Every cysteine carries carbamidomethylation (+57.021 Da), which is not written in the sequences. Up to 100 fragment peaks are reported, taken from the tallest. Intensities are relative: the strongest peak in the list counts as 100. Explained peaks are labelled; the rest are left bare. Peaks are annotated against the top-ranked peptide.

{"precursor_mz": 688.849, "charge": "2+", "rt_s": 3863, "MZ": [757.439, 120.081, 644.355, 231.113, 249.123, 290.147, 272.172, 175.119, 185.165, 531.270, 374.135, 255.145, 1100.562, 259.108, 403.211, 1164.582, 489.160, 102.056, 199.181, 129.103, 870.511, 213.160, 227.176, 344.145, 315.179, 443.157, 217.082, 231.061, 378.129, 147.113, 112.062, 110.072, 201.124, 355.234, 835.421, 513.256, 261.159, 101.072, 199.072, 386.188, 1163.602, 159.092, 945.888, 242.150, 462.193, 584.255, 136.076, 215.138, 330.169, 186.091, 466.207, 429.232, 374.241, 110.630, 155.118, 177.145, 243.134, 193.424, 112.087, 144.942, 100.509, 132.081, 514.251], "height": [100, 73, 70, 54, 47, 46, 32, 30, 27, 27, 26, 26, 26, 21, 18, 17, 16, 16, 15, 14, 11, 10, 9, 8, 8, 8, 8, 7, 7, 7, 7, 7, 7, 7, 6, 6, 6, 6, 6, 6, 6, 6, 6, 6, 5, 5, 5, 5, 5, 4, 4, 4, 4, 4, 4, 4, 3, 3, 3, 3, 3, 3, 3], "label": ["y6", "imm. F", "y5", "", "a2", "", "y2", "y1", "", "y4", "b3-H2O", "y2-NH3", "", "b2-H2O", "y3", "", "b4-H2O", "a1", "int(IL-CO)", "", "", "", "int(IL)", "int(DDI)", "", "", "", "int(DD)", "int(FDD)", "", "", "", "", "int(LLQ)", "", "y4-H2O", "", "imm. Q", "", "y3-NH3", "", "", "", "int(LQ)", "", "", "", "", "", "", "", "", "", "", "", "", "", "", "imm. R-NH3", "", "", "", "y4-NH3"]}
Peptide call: EFDDILLQMPR
Estimated probability: 99%
Modified residues: none
Share of listed intensity explained: 62%
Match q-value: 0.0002
Observed mass: 1375.683 Da

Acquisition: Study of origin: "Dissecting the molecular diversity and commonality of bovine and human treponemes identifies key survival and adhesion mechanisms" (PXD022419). Conditions of this sample: organism: Treponema pedis; material: cell pellet. Digestion protease: trypsin. For these measurements the instrument was Q Exactive.